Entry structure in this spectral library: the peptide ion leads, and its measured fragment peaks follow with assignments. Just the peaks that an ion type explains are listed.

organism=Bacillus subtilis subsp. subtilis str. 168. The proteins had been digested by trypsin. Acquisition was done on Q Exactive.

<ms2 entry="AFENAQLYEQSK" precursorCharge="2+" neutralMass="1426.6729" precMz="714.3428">
<m_z>120.081 129.103 130.087 191.118 200.104 219.114 234.144 491.248 654.310 767.395 1080.534</m_z>
<i>100.00 14.92 10.74 82.71 9.89 44.14 10.53 18.20 19.64 14.76 21.92</i>
<ann>"imm F" "y1-H2O" "y1-NH3" "a2" "int(AQ)" "b2" "y2" "y4" "y5" "y6" "y9"</ann>
</ms2>
Confidence: 0.99

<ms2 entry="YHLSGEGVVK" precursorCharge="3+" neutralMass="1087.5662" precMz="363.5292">
<m_z>102.055 110.072 129.102 130.086 136.076 147.113 157.097 159.076 173.129 187.071 201.124 228.171 229.154 246.181 251.150 256.165 273.134 301.129 345.249 395.205 396.207 402.271 414.214 483.236 501.245 513.303 540.256 558.265 570.326 744.334</m_z>
<i>40.70 30.35 85.64 48.34 28.54 89.21 16.21 2.28 3.23 9.25 10.05 8.75 3.43 78.08 6.96 5.21 12.04 100.00 3.12 1.63 5.04 52.64 29.98 5.94 2.69 7.45 8.56 17.09 2.88 4.12</i>
<ann>"imm E" "imm H" "y1-H2O" "y1-NH3" "imm Y" "y1" "int(GV)" "int(GE-CO)" "y3++" "int(GE)" "int(LS)" "y2-H2O" "y2-NH3" "y2" "int(HL)" "int(GVV)" "a2" "b2" "y3" "int(HLSG)" "b3-H2O" "y4" "b3" "b4-H2O" "b4" "y5-H2O" "b5-H2O" "b5" "y6-H2O" "b7"</ann>
</ms2>
Confidence: 0.99

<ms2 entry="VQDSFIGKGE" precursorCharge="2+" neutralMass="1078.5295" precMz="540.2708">
<m_z>101.071 102.055 120.081 200.137 211.109 228.135 332.125 333.177 343.164 350.136 390.198 503.286 690.340 737.376 852.420 963.459</m_z>
<i>15.67 23.38 39.98 9.47 45.40 75.96 28.51 27.34 26.95 27.38 100.00 28.40 9.44 17.12 55.82 16.20</i>
<ann>"imm Q" "imm E" "imm F" "a2" "b2-NH3" "b2" "int(DSF-H2O)" "y3" "b3" "int(DSF)" "y4" "y5" "b6" "y7" "y8" "y9-NH3"</ann>
</ms2>
Confidence: 0.99